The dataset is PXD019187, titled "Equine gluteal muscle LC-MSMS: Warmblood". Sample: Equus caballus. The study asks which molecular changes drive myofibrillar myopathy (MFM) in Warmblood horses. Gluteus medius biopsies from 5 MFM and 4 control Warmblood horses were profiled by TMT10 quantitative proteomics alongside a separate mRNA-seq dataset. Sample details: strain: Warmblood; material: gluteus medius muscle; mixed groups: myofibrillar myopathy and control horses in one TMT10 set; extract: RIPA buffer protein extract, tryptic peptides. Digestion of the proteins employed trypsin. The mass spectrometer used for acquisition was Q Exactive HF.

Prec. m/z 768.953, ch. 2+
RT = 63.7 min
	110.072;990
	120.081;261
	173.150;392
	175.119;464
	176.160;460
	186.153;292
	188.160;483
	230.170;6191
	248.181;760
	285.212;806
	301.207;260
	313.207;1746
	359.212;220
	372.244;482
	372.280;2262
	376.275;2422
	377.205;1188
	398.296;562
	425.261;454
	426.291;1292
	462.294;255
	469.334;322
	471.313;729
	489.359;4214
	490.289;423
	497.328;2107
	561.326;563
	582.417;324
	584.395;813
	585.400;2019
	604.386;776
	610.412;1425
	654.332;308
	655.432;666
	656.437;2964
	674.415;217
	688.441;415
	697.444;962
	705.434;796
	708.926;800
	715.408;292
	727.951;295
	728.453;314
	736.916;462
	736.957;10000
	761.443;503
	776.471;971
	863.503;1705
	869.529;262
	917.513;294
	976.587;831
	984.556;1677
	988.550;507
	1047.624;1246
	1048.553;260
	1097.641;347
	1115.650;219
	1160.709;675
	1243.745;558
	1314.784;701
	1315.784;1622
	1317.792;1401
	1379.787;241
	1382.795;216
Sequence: (+229.16)-M(+15.99)IALSATDLK(+229.16)
Confidence: confident, 99%
Could also be: -
PTMs: a TMT 6/10/11-plex tag on the N-terminus, oxidation on M1 and a TMT 6/10/11-plex tag on K10 | Elemental formula: C62[13C]8H123N13[15N]2O20S | Calculated mass: 1535.8999 Da | Backbone bonds with an ion: 9 of 9 | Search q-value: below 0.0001 | Taxon: Equus caballus | Precursor neutral mass: 1535.891 Da | Order not shown by the fragments: none
Ions assigned: 376.275 [y1], 489.359 [y2], 604.386 [y3], 705.434 [y4], 776.471 [y5], 863.503 [y6], 976.587 [y7], 1047.624 [y8], 1160.709 [y9], 377.205 [b1], 490.289 [b2], 561.326 [b3], 674.415 [b4], 761.443 [b5], 1048.553 [b8], 426.291 [b2-CH4SO], 497.328 [b3-CH4SO], 610.412 [b4-CH4SO], 697.444 [b5-CH4SO], 869.529 [b7-CH4SO], 984.556 [b8-CH4SO], 1097.641 [b9-CH4SO], 462.294 [a2], 736.957 [parent-CH4SO^2+], 230.170 [whole tag]